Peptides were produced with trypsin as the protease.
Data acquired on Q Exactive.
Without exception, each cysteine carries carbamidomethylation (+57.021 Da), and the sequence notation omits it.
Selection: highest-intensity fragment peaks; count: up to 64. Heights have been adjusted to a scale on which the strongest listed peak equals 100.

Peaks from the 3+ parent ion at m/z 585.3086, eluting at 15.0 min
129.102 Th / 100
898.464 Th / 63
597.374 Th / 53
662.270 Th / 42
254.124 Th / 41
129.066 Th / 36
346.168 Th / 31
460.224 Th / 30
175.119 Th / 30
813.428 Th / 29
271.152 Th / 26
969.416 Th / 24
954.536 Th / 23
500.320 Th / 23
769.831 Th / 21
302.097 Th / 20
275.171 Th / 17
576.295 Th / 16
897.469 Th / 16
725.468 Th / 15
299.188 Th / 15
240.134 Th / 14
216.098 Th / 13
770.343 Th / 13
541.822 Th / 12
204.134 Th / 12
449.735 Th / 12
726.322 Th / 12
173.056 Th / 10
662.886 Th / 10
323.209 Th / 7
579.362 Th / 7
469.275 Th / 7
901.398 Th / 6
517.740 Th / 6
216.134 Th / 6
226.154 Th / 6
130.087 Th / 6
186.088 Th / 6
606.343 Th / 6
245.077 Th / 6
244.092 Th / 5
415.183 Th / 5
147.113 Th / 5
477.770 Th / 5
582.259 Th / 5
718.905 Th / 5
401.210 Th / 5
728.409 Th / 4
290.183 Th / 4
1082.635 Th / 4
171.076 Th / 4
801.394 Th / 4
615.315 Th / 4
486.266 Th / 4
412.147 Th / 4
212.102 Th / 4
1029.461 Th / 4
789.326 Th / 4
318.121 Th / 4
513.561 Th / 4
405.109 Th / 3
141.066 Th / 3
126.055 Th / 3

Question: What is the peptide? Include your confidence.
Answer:
  GAGDEIEKGGDKPPKAGK, 0.99

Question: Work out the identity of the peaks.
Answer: 129.066 b2+; 129.102 y1-H2O+; 130.087 y1-NH3+; 147.113 y1+; 186.088 b3+; 204.134 y2+; 244.092 int AGD; 275.171 y3+; 299.188 y6++; 302.097 int GDE; 323.209 int KPP; 412.147 b5-H2O+; 415.183 int GDEI; 477.770 y10++; 500.320 y5+; 541.822 y11++; 597.374 y6+; 606.343 y12++; 662.886 y13++; 725.468 y7+; 813.428 y16++; 954.536 y10+; 1029.461 b11+; 1082.635 y11+

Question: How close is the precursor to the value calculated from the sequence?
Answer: Computed m/z 585.3075, giving +1.9 ppm error.

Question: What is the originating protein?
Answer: Uncharacterized protein (DPMN_131656, A0A9D4FRV3), residues 19 to 36.

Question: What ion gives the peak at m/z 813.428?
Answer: The peak at m/z 813.428 is y16++: the last 16 residues (GDEIEKGGDKPPKAGK), charge 2+.

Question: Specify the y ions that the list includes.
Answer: y1, y2, y3, y5, y6, y7, y10, y11, y12, y13 and y16.